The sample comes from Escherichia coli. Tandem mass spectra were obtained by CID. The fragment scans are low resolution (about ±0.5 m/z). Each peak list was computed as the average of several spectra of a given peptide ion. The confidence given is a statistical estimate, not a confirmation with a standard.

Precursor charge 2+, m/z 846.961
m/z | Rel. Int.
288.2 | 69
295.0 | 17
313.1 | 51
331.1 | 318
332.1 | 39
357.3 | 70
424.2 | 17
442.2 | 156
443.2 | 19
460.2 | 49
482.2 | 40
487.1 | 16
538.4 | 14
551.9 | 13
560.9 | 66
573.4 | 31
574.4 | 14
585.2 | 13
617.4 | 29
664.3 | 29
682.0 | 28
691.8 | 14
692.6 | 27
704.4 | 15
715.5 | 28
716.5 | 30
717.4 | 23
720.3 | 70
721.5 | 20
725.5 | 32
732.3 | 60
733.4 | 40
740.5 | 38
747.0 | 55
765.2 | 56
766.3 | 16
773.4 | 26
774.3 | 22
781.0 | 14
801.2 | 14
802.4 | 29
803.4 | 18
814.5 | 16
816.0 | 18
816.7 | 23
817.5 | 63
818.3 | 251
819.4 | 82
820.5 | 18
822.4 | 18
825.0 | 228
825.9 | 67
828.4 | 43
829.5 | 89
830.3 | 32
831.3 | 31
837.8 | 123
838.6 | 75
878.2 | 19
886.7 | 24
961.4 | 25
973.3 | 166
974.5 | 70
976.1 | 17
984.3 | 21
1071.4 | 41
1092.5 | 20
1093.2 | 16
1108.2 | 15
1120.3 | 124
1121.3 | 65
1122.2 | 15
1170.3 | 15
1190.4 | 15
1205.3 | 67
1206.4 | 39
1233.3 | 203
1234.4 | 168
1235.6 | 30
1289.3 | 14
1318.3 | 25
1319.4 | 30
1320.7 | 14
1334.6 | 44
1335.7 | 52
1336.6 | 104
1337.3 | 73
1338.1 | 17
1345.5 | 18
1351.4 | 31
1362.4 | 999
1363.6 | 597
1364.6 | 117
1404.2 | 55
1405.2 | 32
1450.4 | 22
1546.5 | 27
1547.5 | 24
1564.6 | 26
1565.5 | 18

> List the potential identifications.
TVRPMFLQFIEPSK
P(correct): 99%

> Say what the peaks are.
313.1 is y3-H2O; 331.1 is y3; 442.2 is y4-H2O; 443.2 is y4-H2O M+1; 460.2 is y4; 720.3 is y6; 732.3 is b6; 747.0 is y12 2+; 828.4 is b7-NH3; 837.8 is precursor-H2O 2+; 961.4 is y8; 973.3 is b8; 1120.3 is b9; 1121.3 is b9 M+1; 1233.3 is b10; 1234.4 is b10 M+1; 1334.6 is a11; 1336.6 is y11; 1362.4 is b11; 1363.6 is b11 M+1; 1546.5 is b13; 1547.5 is b13 M+1

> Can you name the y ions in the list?
y3, y4, y6, y8, y11 and y12.